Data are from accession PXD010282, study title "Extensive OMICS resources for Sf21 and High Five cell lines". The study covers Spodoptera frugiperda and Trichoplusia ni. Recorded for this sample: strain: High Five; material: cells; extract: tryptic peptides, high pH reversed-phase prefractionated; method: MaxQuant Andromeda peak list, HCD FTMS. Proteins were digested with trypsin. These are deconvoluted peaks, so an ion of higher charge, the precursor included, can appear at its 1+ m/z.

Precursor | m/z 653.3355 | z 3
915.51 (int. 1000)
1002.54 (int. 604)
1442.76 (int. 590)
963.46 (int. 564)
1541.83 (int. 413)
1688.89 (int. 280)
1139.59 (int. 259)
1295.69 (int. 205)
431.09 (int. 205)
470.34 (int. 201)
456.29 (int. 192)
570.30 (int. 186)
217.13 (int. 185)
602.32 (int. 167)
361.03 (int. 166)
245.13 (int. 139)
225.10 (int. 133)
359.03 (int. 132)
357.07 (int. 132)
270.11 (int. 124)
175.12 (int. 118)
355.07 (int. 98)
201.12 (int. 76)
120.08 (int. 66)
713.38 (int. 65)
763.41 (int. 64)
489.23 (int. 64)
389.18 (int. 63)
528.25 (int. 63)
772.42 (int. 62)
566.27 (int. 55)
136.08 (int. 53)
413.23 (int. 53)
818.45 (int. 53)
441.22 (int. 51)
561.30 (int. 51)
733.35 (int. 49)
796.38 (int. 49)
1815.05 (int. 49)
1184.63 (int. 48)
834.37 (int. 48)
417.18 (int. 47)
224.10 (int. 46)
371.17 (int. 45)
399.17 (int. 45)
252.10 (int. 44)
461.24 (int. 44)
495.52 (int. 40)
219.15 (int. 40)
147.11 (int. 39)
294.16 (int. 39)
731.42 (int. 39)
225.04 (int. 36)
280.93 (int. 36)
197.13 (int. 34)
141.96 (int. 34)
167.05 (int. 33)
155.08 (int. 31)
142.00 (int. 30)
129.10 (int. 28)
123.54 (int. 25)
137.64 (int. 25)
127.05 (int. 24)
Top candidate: DGPFVFGVHSPSQFPIAR
Estimated confidence: high, 99%
Modifications: none
Molecular formula: C92H132N24O24
Precursor mass error: +0.0 ppm
Backbone bonds with an ion: 11 of 17
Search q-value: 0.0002
Organism: Trichoplusia ni
Measured neutral mass: 1956.985 Da
Order taken from the database: D1-P3, G7-V8, Q13-F14, P15-A17
Interpreted peaks: 120.08 -> imm(F) | 155.08 -> internal-GP | 175.12 -> y1 | 217.13 -> internal-PF-CO | 225.10 -> internal-HS | 245.13 -> internal-PF | 252.10 -> b3-H2O | 270.11 -> b3 | 294.16 -> internal-GVH | 389.18 -> a4 | 399.17 -> b4-H2O | 417.18 -> b4 | 441.22 -> internal-FGVH | 456.29 -> y4 | 561.30 -> y10-H2O++ | 570.30 -> y10++ | 713.38 -> y13-NH3++ | 731.42 -> y6 | 818.45 -> y7 | 915.51 -> y8 | 1002.54 -> y9 | 1139.59 -> y10 | 1295.69 -> y12 | 1442.76 -> y13 | 1541.83 -> y14 | 1688.89 -> y15